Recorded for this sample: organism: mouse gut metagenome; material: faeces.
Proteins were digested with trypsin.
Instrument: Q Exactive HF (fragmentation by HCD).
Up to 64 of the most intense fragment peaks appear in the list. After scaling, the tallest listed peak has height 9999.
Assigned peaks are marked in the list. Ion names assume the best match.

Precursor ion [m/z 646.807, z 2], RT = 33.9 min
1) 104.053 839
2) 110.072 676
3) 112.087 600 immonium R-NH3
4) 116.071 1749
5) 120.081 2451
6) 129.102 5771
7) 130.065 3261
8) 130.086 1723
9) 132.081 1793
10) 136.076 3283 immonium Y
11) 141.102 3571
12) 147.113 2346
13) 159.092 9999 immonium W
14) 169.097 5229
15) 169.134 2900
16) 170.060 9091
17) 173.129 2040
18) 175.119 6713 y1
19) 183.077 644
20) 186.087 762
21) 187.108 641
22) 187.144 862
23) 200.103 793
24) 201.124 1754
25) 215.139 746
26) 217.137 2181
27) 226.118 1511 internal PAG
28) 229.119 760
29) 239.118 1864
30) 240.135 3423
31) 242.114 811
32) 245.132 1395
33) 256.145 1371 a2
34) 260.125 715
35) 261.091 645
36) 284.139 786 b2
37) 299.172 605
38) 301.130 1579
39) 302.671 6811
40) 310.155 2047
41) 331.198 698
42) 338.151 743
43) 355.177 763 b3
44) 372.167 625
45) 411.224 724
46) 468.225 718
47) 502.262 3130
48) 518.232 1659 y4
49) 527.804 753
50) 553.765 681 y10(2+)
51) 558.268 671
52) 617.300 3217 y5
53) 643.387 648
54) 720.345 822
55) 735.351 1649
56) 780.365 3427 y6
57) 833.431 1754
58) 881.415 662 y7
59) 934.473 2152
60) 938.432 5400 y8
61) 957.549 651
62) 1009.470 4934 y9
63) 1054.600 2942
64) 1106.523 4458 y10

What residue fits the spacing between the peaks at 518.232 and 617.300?
The match is valine (V): gap 99.068, residue mass 99.068.

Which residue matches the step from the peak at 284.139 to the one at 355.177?
Between the peaks lies a gap of 71.038, matching alanine (A), for which the residue mass is 71.037.

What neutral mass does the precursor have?
1291.599 Da = 2 × (m/z − 1.00728).

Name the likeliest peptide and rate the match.
WPAGTYVNNDR - 0.99